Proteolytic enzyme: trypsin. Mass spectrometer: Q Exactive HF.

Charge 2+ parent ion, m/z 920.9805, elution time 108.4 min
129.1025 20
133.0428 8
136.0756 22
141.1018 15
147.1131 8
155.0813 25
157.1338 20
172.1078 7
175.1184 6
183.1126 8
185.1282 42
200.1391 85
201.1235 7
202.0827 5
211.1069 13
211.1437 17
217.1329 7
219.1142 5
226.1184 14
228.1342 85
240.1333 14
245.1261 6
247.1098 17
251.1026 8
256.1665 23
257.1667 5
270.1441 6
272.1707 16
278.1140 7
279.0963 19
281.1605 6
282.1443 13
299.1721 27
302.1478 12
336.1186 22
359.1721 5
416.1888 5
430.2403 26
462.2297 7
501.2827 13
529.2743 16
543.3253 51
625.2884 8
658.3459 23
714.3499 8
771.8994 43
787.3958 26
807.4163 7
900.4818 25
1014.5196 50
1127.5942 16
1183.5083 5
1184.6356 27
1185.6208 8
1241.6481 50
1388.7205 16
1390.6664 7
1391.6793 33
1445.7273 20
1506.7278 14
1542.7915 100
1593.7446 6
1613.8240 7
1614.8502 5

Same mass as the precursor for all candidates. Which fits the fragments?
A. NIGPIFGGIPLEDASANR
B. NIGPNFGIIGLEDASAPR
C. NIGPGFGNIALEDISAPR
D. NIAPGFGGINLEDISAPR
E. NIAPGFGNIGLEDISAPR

NIAPGFGGINLEDISAPR, option D.

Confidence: very strong
Fragment matches:
- 1542.7915: y15
- 200.1391: a2
- 228.1342: b2
- 543.3253: y5
- 1241.6481: y12
- 1014.5196: y9
- 771.8994: y15 2+
- 185.1282: internal-IA
- 1184.6356: y11
- 299.1721: b3
- 430.2403: y4
- 787.3958: y7
- 155.0813: internal-PG
- 900.4818: y8
- 658.3459: y6
- 157.1338: internal-IA-CO
- 1445.7273: y14
- 272.1707: y2
- 529.2743: internal-PGFGGI
- 1127.5942: y10
- 1388.7205: y13
- 226.1184: internal-APG
- 282.1443: b3-NH3
- 211.1069: b2-NH3
- 302.1478: internal-PGF
- 714.3499: b8
- 1185.6208: y11 isotope
- 183.1126: internal-IS-H2O
- 807.4163: y16 2+
- 201.1235: internal-IS
- 1613.8240: y16
- 281.1605: b3-H2O
- 175.1184: y1
- 1614.8502: y16 isotope
- 359.1721: internal-PGFG
- 416.1888: internal-PGFGG